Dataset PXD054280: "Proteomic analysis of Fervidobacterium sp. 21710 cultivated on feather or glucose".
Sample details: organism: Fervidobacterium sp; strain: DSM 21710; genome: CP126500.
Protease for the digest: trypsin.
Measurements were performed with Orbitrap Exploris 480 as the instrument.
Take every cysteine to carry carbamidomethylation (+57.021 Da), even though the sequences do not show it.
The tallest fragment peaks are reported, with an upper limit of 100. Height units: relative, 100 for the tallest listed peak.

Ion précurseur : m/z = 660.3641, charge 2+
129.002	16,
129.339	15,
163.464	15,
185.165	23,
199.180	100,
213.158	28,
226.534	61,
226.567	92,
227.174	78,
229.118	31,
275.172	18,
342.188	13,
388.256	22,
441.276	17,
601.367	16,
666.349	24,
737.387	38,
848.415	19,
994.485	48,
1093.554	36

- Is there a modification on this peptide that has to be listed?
  No, none.

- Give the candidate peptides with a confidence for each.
  ILVEQAYDLGAK - 99%

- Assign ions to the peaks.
  a2 (199.180), b2 (227.174), y9 (994.485), y7 (737.387), y10 (1093.554), int. VE (229.118), int. LV (213.158), y6 (666.349), int. LV-28 (185.165), y4 (388.256), y8-17 (848.415), y3 (275.172)

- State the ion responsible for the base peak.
  m/z 199.180 is due to a2, that is, the first 2 residues (IL), charge 1+, minus CO.

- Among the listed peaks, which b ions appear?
  b2.